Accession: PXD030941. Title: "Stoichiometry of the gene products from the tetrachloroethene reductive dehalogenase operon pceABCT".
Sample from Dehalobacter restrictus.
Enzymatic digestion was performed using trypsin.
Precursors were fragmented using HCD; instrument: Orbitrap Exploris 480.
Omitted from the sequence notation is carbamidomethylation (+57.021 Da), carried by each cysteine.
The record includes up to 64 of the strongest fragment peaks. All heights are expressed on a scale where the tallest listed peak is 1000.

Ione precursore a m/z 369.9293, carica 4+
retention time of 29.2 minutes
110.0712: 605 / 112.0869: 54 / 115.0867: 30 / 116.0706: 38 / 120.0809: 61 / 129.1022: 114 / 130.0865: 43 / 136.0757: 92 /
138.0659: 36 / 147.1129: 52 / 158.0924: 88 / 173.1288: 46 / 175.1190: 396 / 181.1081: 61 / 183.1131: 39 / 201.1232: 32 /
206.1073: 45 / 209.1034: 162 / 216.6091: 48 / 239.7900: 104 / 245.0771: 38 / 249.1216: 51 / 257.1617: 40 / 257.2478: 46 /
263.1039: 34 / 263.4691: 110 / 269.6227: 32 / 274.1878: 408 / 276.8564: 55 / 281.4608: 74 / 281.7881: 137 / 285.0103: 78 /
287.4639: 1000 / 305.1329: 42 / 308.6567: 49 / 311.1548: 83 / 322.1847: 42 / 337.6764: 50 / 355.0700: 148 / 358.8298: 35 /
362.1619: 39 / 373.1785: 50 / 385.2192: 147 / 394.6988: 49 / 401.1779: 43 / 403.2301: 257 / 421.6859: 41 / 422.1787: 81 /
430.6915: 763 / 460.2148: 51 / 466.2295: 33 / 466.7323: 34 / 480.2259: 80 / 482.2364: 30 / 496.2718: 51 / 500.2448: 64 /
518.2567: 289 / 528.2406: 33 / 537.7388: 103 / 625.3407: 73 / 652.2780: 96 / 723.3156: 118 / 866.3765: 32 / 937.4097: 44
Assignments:
110.0712 → immonium H
112.0869 → immonium R-NH3
158.0924 → y1-NH3
175.1190 → y1
181.1081 → a2
206.1073 → b5+++
209.1034 → b2
245.0771 → internal ED
249.1216 → b6+++
257.1617 → y2-NH3
274.1878 → y2
287.4639 → b7+++
305.1329 → b3-H2O
308.6567 → b5++
358.8298 → b9+++
373.1785 → b6++
385.2192 → y3-H2O
401.1779 → internal RED
403.2301 → y3
421.6859 → b7-H2O++
422.1787 → b7-NH3++
430.6915 → b7++
480.2259 → b8++
500.2448 → y4-H2O
518.2567 → y4
537.7388 → b9++
Plausible peptides:
#1 HANHREDVDEVR [0.99]
Elemental formula: C59H93N23O22; Monoisotopic mass: 1475.6866 Da; Share of listed intensity explained: 68%; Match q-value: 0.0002; Source protein: Elongation factor G (fusA, A0A857DG05); Protein positions: 358-369; Precursor neutral mass: 1475.688 Da; Residues whose order the peaks leave open: H1-A2, N3-R5